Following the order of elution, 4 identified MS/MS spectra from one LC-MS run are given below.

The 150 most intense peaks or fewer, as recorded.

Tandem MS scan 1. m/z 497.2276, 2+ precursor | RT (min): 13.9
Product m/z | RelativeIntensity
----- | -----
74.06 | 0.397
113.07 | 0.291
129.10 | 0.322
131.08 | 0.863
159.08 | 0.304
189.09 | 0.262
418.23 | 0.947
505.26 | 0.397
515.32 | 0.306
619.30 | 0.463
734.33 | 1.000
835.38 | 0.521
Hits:
- ASTDNSPSSK [high, 99%]
Mass error: -0.4 ppm
Cleavages seen: 5 of 9
Stretches of unproven order: A1-S2, P7-K10
Assigned peaks: Imm-T 74.06 | y1-H2O 129.10 | a2 131.08 | b2 159.08 | int(ST) 189.09 | y4 418.23 | y5 505.26 | y6 619.30 | y7 734.33 | y8 835.38

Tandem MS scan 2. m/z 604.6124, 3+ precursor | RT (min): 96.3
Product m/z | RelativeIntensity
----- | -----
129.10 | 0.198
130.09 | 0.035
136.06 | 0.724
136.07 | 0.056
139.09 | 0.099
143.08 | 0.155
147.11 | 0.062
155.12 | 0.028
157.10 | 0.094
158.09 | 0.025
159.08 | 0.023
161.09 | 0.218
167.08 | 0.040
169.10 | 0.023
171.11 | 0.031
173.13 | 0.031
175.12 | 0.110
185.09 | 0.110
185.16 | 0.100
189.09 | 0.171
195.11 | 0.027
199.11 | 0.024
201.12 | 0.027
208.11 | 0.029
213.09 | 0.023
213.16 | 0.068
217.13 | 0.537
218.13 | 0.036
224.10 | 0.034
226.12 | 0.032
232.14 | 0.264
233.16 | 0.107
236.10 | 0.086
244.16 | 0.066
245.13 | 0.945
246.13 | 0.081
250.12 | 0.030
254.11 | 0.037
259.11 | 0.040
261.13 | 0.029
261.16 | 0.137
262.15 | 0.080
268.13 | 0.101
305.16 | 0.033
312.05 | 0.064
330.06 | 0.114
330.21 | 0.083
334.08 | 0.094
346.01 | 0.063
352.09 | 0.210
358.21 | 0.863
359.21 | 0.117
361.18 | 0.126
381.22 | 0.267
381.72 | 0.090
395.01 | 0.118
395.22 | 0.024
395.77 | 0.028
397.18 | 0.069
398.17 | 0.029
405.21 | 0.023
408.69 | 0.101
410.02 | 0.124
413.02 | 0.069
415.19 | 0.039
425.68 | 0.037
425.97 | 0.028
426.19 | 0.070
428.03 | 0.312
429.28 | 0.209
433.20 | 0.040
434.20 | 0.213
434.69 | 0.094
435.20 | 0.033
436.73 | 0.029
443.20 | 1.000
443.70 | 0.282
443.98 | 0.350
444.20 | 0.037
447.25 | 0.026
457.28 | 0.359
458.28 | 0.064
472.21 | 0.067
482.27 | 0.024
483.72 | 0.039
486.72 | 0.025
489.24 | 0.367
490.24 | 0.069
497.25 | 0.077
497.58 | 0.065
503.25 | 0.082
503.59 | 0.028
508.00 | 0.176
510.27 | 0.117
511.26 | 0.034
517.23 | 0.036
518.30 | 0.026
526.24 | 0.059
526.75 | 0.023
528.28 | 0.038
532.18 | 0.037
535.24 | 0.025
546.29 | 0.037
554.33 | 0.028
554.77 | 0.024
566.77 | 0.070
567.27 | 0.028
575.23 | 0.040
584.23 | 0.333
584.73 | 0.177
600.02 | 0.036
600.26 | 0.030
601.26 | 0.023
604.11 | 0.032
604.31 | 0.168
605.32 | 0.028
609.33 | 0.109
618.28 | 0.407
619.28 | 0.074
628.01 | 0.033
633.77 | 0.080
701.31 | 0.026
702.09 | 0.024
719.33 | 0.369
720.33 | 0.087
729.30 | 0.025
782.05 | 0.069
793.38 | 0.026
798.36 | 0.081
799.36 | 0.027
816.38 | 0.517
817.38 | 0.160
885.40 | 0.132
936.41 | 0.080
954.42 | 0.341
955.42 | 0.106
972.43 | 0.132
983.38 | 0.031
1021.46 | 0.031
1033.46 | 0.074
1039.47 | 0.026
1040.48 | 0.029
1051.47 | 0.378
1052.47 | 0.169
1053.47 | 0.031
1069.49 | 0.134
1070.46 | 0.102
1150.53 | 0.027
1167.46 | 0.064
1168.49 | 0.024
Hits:
- STPFIVPSS[Phospho]PTEQEGR [high, 99%]
Mass error: +0.8 ppm
Cleavages seen: 12 of 15
Stretches of unproven order: S1-T2, P3-F4, P7-S8
Assigned peaks: int(PS-CO) 157.10 | y1-NH3 158.09 | a2 161.09 | int(PS-H2O) 167.08 | int(TP-CO) 171.11 | y1 175.12 | int(PS) 185.09 | int(IV-CO) 185.16 | b2 189.09 | int(TP) 199.11 | int(IV) 213.16 | int(PF-CO) 217.13 | int(PF-CO)+i 218.13 | y2 232.14 | int(FI-CO) 233.16 | int(PF) 245.13 | int(PF)+i 246.13 | int(FI) 261.16 | b3-H2O 268.13 | int(PSS[Phospho]-H2O) 334.08 | int(PSS[Phospho]) 352.09 | int(PFI) 358.21 | int(PFI)+i 359.21 | y3 361.18 | a4 405.21 | y7^2 408.69 | b4-H2O 415.19 | b4 433.20 | y8-H3PO4^2 443.20 | y8-H3PO4^2+i 443.70 | y8-H3PO4^2+2i 444.20 | int(PFIV) 457.28 | int(PFIV)+i 458.28 | y4-NH3 472.21 | y9-H3PO4^2 486.72 | y4 489.24 | y4+i 490.24 | a5 518.30 | b5-H2O 528.28 | y10-H3PO4^2 535.24 | b5 546.29 | int(PFIVP) 554.33 | y10-H2O^2 575.23 | y10^2 584.23 | y10^2+i 584.73 | y5-H2O 600.26 | y5-NH3 601.26 | y5 618.28 | y5+i 619.28 | y11^2 633.77 | y6-H2O 701.31 | y6 719.33 | y6+i 720.33 | y7-H2O 798.36 | y7-H2O+i 799.36 | y7 816.38 | y7+i 817.38 | y8-H3PO4 885.40 | y9-H3PO4 972.43 | y8 983.38 | y10-H3PO4 1069.49 | y10 1167.46

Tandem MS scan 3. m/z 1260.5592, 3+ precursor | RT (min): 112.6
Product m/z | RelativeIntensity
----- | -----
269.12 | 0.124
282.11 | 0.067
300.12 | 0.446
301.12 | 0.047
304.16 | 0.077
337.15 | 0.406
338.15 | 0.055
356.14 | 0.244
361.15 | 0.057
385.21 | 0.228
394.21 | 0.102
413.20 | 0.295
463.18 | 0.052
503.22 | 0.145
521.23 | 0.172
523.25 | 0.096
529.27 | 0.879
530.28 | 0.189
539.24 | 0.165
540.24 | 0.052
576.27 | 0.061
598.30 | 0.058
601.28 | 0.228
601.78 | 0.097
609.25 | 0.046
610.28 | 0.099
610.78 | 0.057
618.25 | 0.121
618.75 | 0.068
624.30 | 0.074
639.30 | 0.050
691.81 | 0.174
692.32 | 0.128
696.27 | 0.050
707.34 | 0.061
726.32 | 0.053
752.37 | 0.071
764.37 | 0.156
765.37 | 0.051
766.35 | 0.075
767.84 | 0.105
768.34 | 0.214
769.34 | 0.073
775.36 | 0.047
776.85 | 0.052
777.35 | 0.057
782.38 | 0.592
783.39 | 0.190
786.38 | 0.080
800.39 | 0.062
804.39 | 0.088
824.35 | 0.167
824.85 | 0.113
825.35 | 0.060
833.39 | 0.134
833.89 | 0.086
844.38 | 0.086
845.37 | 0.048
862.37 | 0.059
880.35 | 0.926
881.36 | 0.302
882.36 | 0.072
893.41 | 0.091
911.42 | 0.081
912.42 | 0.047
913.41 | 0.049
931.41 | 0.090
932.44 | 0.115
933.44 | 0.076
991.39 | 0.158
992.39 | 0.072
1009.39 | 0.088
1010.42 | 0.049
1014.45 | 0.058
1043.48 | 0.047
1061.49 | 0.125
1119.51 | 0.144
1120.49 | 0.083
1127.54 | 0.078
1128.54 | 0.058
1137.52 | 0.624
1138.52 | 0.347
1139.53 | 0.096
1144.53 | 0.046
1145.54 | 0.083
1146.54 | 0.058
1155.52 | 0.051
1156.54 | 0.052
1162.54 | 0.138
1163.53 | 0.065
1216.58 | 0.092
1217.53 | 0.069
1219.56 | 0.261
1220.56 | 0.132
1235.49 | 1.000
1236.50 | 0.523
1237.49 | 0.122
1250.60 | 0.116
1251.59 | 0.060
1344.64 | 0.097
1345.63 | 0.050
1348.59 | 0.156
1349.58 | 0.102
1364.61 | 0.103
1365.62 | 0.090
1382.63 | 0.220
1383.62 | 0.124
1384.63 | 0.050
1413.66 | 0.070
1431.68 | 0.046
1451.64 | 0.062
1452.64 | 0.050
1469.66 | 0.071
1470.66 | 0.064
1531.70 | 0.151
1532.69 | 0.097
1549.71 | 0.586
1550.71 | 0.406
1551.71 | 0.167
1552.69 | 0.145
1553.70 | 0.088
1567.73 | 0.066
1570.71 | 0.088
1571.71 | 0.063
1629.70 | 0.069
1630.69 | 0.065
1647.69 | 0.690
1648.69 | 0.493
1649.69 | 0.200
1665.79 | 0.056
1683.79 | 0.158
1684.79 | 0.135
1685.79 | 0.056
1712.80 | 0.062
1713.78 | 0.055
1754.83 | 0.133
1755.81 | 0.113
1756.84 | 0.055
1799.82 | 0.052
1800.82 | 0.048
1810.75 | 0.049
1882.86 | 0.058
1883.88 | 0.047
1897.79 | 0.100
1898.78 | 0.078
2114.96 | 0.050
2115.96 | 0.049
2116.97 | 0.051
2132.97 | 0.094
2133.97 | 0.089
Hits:
- EPQPSPPAQETGYSTLAQSYPSDLPEEPSS[Phospho]PQER [high, 98%]
Mass error: +0.9 ppm
Cleavages seen: 21 of 33
Stretches of unproven order: E1-S5, P6-A8, P21-D23, P25-E26, P28-S29, P31-Q32, E33-R34
Assigned peaks: int(PSD-H2O) 282.11 | int(PSD) 300.12 | int(PSD)+i 301.12 | y2 304.16 | b3-H2O 337.15 | b3-H2O+i 338.15 | int(PEE) 356.14 | int(PPAQ) 394.21 | int(PSDL) 413.20 | int(YPSD) 463.18 | b5-H2O 521.23 | int(PPAQE) 523.25 | y4 529.27 | y4+i 530.28 | b5 539.24 | b5+i 540.24 | y5-H3PO4 598.30 | y10-H2O^2 609.25 | y10^2 618.25 | y10^2+i 618.75 | int(PPAQET) 624.30 | int(PSDLPE) 639.30 | y5 696.27 | y14-H3PO4^2 775.36 | y7-H3PO4 782.38 | y7-H3PO4+i 783.39 | b8-H2O 786.38 | b8 804.39 | y14^2 824.35 | y14^2+i 824.85 | y14^2+2i 825.35 | y7 880.35 | y7+i 881.36 | y7+2i 882.36 | y8-H3PO4 911.42 | y8-H3PO4+i 912.42 | b9 932.44 | b9+i 933.44 | y8-H2O 991.39 | y8-H2O+i 992.39 | y8 1009.39 | b10-H2O 1043.48 | b10 1061.49 | y10-H3PO4 1137.52 | y10-H3PO4+i 1138.52 | y10-H3PO4+2i 1139.53 | b11-H2O 1144.53 | b11 1162.54 | b11+i 1163.53 | b12 1219.56 | b12+i 1220.56 | y10 1235.49 | y10+i 1236.50 | y10+2i 1237.49 | y11-H3PO4 1250.60 | y11-H3PO4+i 1251.59 | y11 1348.59 | y11+i 1349.58 | b13-H2O 1364.61 | b13-H2O+i 1365.62 | b13 1382.63 | b14-H2O 1451.64 | b14-H2O+i 1452.64 | b14 1469.66 | b14+i 1470.66 | y14-H3PO4 1549.71 | y14-H3PO4+i 1550.71 | y14-H3PO4+2i 1551.71 | b15 1570.71 | b15+i 1571.71 | y14-H2O 1629.70 | y14-H2O+i 1630.69 | y14 1647.69 | y14+i 1648.69 | y14+2i 1649.69 | b16-H2O 1665.79 | b16 1683.79 | b16+i 1684.79 | b16+2i 1685.79 | b17 1754.83 | y16-H3PO4 1799.82 | y16-H3PO4+i 1800.82 | y15 1810.75 | b18 1882.86 | y16 1897.79 | y16+i 1898.78 | b20-H2O 2114.96 | b20-H2O+i 2115.96 | b20-H2O+2i 2116.97 | b20 2132.97 | b20+i 2133.97

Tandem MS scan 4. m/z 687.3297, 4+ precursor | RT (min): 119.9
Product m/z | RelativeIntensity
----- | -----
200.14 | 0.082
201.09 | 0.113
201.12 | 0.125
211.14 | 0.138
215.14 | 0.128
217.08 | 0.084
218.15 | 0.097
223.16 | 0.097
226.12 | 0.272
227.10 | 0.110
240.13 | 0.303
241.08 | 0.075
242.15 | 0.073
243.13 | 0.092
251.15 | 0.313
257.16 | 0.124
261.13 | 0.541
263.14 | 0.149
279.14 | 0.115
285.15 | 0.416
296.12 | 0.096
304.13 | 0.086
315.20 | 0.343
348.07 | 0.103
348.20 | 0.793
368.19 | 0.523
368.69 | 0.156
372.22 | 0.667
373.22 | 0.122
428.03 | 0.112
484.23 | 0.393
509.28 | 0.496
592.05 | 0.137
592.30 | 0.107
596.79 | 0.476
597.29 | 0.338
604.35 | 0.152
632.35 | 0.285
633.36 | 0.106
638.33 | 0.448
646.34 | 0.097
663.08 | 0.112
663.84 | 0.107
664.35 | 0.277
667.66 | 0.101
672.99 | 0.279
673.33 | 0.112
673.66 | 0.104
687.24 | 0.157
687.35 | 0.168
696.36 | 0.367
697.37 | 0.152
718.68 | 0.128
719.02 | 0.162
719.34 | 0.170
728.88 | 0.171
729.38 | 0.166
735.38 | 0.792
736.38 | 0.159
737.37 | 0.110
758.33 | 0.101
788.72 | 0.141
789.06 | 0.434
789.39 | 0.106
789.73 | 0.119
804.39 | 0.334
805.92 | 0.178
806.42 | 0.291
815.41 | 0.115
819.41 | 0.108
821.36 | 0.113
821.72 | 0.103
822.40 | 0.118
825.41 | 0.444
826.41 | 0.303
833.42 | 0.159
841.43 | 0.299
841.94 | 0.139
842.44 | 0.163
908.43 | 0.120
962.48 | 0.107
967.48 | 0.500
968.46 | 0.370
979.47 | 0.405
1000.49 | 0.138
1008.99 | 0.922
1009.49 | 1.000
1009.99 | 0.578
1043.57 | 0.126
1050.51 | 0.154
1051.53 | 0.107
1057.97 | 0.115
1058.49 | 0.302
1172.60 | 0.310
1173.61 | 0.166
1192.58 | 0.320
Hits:
- GNLPLHPVRVEDEPGAYS[Phospho]PEHGPAK [high, 99%]
Mass error: -0.5 ppm
Cleavages seen: 12 of 24
Stretches of unproven order: G1-L3, P4-H6, P7-D12, P14-G15, Y17-S18, A24-K25
Assigned peaks: y2-H2O 200.14 | y2-NH3 201.12 | int(LP) 211.14 | y2 218.15 | int(LH-CO) 223.16 | int(PGA) 226.12 | int(EP) 227.10 | int(LH) 251.15 | a3 257.16 | b3 285.15 | y3 315.20 | int(PLH) 348.20 | y7^2 368.19 | y7^2+i 368.69 | y4 372.22 | y9-H3PO4^2 484.23 | y5 509.28 | y12-H3PO4^2 596.79 | y12-H3PO4^2+i 597.29 | a6 604.35 | b6 632.35 | b6+i 633.36 | y6 638.33 | b12^2 664.35 | int(PVRVED) 696.36 | int(PVRVED)+i 697.37 | b13^2 728.88 | b13^2+i 729.38 | y7 735.38 | y7+i 736.38 | y8-H3PO4 804.39 | b15^2 805.92 | b15^2+i 806.42 | b16^2 841.43 | y9-H3PO4 967.48 | y19-H3PO4^2 1008.99 | y19-H3PO4^2+i 1009.49 | y19-H3PO4^2+2i 1009.99 | y19^2 1057.97 | y12-H3PO4 1192.58

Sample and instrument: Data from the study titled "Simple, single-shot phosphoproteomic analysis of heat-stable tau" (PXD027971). Organisms in this study: Macaca mulatta and Rattus norvegicus. Sample conditions: material: dorsolateral prefrontal cortex; time: 15.5 years of age; age group: young; extract: heat-stable fraction, TiO2 phosphopeptide enrichment. Enzyme: trypsin. Analysis was carried out on Q Exactive.